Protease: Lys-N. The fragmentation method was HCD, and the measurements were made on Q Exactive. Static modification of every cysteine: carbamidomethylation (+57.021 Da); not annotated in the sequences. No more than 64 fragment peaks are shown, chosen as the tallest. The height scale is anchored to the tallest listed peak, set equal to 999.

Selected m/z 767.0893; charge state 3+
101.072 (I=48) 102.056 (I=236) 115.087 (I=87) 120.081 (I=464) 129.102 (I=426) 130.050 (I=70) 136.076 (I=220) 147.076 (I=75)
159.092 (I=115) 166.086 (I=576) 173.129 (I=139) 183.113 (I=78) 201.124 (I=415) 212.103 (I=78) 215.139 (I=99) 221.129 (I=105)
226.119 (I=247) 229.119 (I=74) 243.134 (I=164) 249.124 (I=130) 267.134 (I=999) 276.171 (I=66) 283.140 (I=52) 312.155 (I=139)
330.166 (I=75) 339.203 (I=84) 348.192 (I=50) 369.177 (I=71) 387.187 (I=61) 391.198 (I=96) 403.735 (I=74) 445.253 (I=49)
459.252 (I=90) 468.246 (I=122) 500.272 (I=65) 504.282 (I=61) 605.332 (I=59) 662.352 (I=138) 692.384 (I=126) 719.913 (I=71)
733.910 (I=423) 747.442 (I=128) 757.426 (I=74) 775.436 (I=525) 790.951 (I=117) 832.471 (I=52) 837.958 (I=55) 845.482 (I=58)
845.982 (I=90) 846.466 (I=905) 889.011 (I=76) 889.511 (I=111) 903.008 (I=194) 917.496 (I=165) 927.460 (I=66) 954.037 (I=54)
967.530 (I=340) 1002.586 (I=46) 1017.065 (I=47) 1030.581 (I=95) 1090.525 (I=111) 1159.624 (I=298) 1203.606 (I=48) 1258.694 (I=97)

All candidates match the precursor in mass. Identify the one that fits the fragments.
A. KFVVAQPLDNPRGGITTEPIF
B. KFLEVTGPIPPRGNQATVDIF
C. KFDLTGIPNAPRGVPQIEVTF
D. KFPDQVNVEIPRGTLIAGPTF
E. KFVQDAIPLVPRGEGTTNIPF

C
Number of matched b and y ions: 3 for A, 3 for B, 13 for C, 5 for D and 2 for E.

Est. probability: 99%
Fragment ions: 267.134 y2 | 846.466 b16++ | 166.086 y1 | 775.436 b7 | 120.081 Imm-F | 733.910 b14++ | 201.124 VT internal | 967.530 b18++ | 226.119 PQ internal | 102.056 Imm-E | 903.008 b17++ | 243.134 IE internal | 173.129 VT-CO internal | 312.155 DLT-H2O internal | 662.352 b6 | 249.124 y2-H2O | 747.442 a7 | 468.246 PQIE internal | 215.139 LT internal | 391.198 b3 | 339.203 PQI internal | 212.103 PN internal | 183.113 VT-H2O internal | 330.166 DLT internal | 757.426 b7-H2O | 229.119 DL internal | 276.171 b2 | 387.187 DLTG internal | 504.282 b4 | 605.332 b5 | 837.958 b16-NH3++ | 283.140 PNA internal | 348.192 y3-H2O | 101.072 Imm-Q | 1017.065 b19++